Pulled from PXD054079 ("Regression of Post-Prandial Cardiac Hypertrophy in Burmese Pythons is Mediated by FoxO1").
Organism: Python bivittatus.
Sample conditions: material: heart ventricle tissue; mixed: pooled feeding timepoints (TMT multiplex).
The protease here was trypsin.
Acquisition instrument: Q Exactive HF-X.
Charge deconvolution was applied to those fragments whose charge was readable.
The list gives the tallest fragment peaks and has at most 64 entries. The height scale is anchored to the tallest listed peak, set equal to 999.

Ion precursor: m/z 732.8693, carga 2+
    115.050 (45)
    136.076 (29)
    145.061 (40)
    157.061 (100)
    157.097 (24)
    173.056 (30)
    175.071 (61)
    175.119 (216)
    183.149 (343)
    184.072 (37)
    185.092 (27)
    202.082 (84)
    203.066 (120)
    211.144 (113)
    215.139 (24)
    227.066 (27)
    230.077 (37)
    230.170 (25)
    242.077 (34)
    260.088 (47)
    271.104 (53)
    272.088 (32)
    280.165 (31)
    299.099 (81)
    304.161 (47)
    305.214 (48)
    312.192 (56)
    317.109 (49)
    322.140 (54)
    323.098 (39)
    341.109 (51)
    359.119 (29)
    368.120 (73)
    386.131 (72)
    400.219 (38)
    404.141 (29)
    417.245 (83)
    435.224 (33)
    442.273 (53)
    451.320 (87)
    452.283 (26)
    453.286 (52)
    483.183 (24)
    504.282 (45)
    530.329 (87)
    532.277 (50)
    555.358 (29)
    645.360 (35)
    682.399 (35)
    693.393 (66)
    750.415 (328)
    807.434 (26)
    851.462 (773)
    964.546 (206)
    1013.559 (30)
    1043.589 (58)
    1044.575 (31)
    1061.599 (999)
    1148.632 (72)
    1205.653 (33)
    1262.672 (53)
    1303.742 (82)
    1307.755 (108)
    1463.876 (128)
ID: SDGGSPITGYILER (possible) / SDGGSPITGYLIER (possible)
Leucine and isoleucine cannot be told apart here.
Marked peaks under the best match:
115.050  internal-GG
136.076  Imm-Y
145.061  internal-GS
157.097  internal-SP-CO
173.056  internal-DG
175.071  a2
175.119  y1
183.149  internal-PI-CO
184.072  internal-GGS-H2O
185.092  internal-SP
202.082  internal-GGS
203.066  b2
211.144  internal-PI
215.139  internal-IT
230.077  internal-DGG
242.077  b3-H2O
260.088  b3
299.099  b4-H2O
304.161  y2
312.192  internal-PIT
317.109  b4
322.140  internal-TGY
386.131  b5-H2O
400.219  y3-NH3
404.141  b5
417.245  y3
435.224  internal-ITGY
483.183  b6-H2O
530.329  y4
532.277  internal-PITGY
645.360  internal-PITGYI
693.393  y5
750.415  y6
851.462  y7
964.546  y8
1043.589  y9-H2O
1044.575  y9-NH3
1061.599  y9
1148.632  y10
1205.653  y11
1262.672  y12